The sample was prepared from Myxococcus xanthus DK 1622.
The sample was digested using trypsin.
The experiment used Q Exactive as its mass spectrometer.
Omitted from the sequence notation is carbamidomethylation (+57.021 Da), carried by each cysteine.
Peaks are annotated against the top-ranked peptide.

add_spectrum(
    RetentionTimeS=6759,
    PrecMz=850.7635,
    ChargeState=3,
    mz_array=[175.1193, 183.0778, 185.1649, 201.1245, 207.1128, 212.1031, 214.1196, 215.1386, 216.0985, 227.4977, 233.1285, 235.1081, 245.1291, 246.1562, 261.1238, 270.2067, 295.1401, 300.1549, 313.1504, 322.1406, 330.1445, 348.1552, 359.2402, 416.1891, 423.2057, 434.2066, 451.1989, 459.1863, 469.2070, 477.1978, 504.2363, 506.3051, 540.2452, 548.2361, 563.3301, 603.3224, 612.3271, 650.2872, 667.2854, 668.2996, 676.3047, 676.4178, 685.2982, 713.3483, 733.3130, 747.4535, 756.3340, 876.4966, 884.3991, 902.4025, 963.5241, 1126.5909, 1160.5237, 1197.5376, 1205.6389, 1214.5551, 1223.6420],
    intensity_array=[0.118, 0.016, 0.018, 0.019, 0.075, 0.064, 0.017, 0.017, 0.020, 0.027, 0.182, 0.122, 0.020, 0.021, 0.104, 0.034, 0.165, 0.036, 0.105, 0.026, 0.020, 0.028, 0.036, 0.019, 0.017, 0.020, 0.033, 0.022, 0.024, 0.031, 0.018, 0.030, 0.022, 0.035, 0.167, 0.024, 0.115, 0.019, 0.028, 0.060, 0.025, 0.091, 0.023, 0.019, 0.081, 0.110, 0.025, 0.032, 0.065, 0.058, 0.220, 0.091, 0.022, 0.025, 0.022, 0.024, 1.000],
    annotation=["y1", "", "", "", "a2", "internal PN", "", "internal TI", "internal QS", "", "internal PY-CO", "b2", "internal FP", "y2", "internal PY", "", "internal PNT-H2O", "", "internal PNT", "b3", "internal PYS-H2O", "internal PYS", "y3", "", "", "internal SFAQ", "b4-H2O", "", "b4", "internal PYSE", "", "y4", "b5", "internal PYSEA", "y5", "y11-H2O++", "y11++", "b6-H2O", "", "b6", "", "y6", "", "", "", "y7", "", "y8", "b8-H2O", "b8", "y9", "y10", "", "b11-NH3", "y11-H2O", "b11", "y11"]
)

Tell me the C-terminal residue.
Arginine, symbol R.

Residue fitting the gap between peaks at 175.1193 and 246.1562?
With a residue mass of 71.0371, alanine (A) matches the gap of 71.0369.

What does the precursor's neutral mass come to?
With 1.00728 as the proton mass, (m/z − 1.00728) × 3 = 2549.269 Da.

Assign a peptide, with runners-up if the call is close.
YASFAQSFPNTIPYSEALGFIAR
Match confidence: near certain, 99%

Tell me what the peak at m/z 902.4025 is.
m/z 902.4025 = b8; the first 8 residues (YASFAQSF), charge 1+.

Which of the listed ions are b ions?
b2, b3, b4, b5, b6, b8 and b11.

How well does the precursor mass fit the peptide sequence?
Calculated m/z 850.7603 implies an error of +3.8 ppm.